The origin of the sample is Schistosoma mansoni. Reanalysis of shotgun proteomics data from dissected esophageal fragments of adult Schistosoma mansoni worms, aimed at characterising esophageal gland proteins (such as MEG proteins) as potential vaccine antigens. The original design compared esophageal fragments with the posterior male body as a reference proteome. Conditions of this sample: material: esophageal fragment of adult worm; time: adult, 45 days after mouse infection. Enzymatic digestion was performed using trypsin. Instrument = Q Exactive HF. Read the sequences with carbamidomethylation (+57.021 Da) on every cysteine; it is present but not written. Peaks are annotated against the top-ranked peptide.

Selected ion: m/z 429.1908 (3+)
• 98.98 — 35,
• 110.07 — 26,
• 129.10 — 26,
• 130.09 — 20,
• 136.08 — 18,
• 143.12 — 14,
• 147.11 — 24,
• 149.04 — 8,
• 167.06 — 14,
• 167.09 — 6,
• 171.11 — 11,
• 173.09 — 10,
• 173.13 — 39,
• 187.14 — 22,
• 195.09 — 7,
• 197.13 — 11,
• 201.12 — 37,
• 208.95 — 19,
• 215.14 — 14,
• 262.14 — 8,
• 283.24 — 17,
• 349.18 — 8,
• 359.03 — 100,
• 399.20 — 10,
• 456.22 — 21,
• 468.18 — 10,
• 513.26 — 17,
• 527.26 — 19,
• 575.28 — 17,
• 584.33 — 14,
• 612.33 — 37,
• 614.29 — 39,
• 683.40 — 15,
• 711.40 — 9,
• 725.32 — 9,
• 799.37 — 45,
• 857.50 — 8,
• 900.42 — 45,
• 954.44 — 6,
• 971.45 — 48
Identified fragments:
m/z 349.18: y3 +SSR
m/z 575.28: y5 +PE
m/z 110.07: imm H
Suggested sequence: CNGHELPESSR (0.60)
Precursor neutral mass: 1284.551 Da
Apparently also in the isolation window: ITVATGQSAGHDK, 3+, precursor 428.89. Ions: y1 147.11, b2 215.14, y2 262.14, y3 399.20, y4 456.22, y5 527.26, y6 614.29, y8 799.37, y9 900.42, y10 971.45